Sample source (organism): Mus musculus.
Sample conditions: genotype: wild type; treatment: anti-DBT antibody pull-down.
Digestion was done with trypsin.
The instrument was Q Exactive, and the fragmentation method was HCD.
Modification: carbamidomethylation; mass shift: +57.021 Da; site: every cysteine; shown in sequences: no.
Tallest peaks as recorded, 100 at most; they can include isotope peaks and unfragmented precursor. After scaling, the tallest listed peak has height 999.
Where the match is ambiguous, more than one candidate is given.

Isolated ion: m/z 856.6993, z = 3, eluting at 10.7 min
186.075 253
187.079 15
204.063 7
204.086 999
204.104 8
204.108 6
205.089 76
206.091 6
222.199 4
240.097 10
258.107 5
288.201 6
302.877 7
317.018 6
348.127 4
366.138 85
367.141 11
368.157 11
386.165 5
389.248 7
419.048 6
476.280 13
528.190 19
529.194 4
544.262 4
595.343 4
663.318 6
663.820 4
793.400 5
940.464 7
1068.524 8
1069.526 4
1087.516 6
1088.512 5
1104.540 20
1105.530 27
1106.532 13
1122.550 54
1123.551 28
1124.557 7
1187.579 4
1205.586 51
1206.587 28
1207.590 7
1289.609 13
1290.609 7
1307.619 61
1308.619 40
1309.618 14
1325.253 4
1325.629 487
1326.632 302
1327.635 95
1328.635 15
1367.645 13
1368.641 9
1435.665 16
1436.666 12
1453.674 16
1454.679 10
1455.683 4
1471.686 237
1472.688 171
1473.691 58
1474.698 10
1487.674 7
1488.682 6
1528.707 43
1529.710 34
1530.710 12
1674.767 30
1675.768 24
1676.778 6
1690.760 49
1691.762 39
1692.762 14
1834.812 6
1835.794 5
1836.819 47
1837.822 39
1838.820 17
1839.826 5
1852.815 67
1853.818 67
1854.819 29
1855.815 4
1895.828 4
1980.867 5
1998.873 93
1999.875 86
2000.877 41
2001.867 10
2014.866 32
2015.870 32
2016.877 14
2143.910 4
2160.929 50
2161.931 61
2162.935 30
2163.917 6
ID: unassigned
Neutral mass: 2567.076 Da